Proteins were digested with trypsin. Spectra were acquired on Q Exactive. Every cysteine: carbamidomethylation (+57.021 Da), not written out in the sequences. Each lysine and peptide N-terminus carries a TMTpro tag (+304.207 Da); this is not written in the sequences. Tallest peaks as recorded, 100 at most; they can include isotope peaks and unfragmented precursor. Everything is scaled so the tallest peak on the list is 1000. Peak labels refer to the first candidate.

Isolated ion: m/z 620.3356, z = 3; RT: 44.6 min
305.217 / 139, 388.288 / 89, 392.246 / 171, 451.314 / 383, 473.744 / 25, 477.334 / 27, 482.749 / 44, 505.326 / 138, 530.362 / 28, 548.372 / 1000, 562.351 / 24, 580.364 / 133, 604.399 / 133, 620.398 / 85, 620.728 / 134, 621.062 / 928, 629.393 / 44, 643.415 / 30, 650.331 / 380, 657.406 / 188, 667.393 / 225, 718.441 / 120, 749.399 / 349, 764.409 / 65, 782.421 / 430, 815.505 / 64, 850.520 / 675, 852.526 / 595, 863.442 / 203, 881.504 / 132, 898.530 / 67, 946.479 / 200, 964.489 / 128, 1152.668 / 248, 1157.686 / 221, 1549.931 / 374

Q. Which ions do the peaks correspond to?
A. [(451.314, "y1"), (580.364, "y2"), (667.393, "y3"), (782.421, "y4"), (650.331, "b3"), (749.399, "b4"), (863.442, "b5"), (964.489, "b6"), (562.351, "y2-H2O"), (764.409, "y4-H2O"), (946.479, "b6-H2O")]

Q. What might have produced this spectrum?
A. TEDVNTLDSEK
Estimated confidence: almost certain
Alternatives: none in contention

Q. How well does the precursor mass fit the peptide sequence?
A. That is an error of +1.8 ppm, since the calculated m/z is 620.3345.

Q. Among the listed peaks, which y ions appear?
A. y1, y2, y3 and y4.